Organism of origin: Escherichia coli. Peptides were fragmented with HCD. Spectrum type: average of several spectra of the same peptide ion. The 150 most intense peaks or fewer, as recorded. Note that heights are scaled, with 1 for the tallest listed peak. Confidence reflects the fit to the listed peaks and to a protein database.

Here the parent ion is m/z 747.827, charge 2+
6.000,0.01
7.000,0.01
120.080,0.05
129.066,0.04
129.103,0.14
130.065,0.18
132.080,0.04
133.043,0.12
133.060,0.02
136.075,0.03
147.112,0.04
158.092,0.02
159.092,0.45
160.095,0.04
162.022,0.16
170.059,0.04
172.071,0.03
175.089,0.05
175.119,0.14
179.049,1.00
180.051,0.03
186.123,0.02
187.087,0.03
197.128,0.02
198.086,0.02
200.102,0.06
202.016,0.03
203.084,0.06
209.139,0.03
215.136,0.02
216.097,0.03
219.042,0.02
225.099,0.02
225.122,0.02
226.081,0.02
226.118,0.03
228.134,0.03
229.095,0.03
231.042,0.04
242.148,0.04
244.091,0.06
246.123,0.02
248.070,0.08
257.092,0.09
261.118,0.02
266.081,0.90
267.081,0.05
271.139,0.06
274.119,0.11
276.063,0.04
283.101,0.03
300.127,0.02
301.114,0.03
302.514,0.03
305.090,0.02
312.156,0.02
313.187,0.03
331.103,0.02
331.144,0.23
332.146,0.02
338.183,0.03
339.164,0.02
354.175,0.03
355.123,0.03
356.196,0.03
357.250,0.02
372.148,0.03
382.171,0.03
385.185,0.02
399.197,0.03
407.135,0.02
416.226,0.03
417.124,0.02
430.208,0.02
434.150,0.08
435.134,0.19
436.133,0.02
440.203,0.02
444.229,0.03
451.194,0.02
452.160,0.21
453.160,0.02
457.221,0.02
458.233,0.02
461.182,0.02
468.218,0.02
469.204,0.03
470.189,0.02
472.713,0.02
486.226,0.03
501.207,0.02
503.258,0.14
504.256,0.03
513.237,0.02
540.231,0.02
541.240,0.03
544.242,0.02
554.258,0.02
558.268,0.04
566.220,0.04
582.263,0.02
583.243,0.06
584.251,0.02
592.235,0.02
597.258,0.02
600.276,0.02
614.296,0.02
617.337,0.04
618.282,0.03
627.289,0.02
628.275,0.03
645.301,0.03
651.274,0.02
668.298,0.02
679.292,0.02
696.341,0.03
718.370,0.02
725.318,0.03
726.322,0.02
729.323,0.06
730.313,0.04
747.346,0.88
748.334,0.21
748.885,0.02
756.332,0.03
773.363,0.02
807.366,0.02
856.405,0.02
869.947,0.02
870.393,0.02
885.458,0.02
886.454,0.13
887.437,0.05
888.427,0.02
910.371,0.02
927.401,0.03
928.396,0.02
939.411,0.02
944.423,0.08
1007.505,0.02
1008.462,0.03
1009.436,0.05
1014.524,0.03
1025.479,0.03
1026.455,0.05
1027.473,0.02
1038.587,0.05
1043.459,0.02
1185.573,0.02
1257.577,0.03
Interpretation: MAQLNSQNGVWSC(+57.02) [confident]
Bonds covered: 10 of 12
Assigned peaks: 133.043: C(cam) immonium, 159.092: W immonium, 160.095: W immonium isotope, 172.071: internal NG, 175.089: a_2, 179.049: y_1, 180.051: y_1 isotope, 198.086: internal SQ-H2O, 200.102: internal AQ, 203.084: b_2, 216.097: internal SQ, 228.134: internal LN, 242.148: internal QL, 246.123: internal WS-CO, 248.070: y_2-H2O, 266.081: y_2, 267.081: y_2 isotope, 271.139: internal NGV, 274.119: internal WS, 300.127: internal QNG, 313.187: internal AQL, 331.144: b_3, 332.146: b_3 isotope, 356.196: internal QLN, 399.197: internal QNGV, 416.226: a_4, 430.208: internal GVWS, 434.150: y_3-H2O, 444.229: b_4, 452.160: y_3, 453.160: y_3 isotope, 457.221: internal NGVW, 541.240: b_5-NH3, 558.268: b_5, 627.289: b_6-H2O, 628.275: b_6-NH3, 645.301: b_6, 756.332: b_7-NH3, 773.363: b_7, 870.393: b_8-NH3, 927.401: b_9-NH3, 928.396: b_9-NH3 isotope, 944.423: b_9, 1025.479: b_10-H2O, 1026.455: b_10-NH3, 1027.473: b_10-NH3 isotope